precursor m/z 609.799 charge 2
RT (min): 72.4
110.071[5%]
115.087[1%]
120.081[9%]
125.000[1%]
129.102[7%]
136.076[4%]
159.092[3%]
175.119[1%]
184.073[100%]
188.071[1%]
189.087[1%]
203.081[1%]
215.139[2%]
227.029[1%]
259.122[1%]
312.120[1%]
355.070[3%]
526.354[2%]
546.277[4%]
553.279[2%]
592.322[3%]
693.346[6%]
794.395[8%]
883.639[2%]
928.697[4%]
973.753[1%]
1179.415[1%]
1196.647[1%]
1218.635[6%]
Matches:
1. [Gln->pyro-Glu]-QEALTFARNW | 90%
PTMs: cyclisation to pyroglutamate on the N-terminus
Chemical formula: C56H79N15O16
Calculated monoisotopic mass: 1217.5829 Da
Intensity explained: 17%
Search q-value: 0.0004
Observed mass: 1217.583 Da
Residues the ladder does not order: Q1-A3, A7-W10
Explained peaks:
110.071[5%] "none"
115.087[1%] "none"
120.081[9%] "imm. F"
125.000[1%] "none"
129.102[7%] "none"
136.076[4%] "none"
159.092[3%] "imm. W"
175.119[1%] "none"
184.073[100%] "none"
188.071[1%] "none"
189.087[1%] "none"
203.081[1%] "none"
215.139[2%] "none"
227.029[1%] "none"
259.122[1%] "none"
312.120[1%] "b3"
355.070[3%] "none"
526.354[2%] "none"
546.277[4%] "y4"
553.279[2%] "none"
592.322[3%] "none"
693.346[6%] "y5"
794.395[8%] "y6"
883.639[2%] "none"
928.697[4%] "none"
973.753[1%] "none"
1179.415[1%] "none"
1196.647[1%] "none"
1218.635[6%] "none"

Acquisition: The sample is from Homo sapiens. No protease digestion was performed before the peptides were measured. MS instrument: orbitrap.